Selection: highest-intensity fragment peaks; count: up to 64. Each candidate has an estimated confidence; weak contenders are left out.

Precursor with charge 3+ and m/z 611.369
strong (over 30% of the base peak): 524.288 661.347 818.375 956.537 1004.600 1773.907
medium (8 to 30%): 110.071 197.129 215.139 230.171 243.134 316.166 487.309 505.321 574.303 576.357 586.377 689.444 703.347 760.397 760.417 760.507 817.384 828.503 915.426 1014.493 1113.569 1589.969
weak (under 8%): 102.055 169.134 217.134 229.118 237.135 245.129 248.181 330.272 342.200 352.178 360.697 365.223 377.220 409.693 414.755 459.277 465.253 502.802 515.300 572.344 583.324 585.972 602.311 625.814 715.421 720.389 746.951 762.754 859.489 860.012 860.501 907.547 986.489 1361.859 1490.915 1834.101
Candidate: IEVEK[TMT6plex]PFAIAK[TMT6plex]E (prob. 0.99)
Theoretical neutral mass: 1831.0861 Da | Share of listed intensity explained: 35% | Measured neutral mass: 1831.085 Da
What each peak is:
ion	m/z
E immonium	102.06
a2	215.14
tag ion	230.17
b2	243.13
internal PFA	316.17
b3	342.20
b5^2+	414.76
y2-H2O	487.31
y7^2+	502.80
y2	505.32
y3	576.36
internal VEK[TMT6plex]	586.38
y4	689.44
internal EVEK[TMT6plex]	715.42
b5	828.50
y11^2+	860.01
y6	907.55
y7	1004.60
y8	1361.86
y9	1490.92
y10	1589.97

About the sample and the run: The sample was sourced from Mus musculus. The sample: material: brain myelin; mixed conditions: wild type and FA2H knockout at 6, 13 and 17 months. The digest was prepared with trypsin. Instrument used: LTQ Orbitrap Velos. These are deconvoluted peaks, so an ion of higher charge, the precursor included, can appear at its 1+ m/z.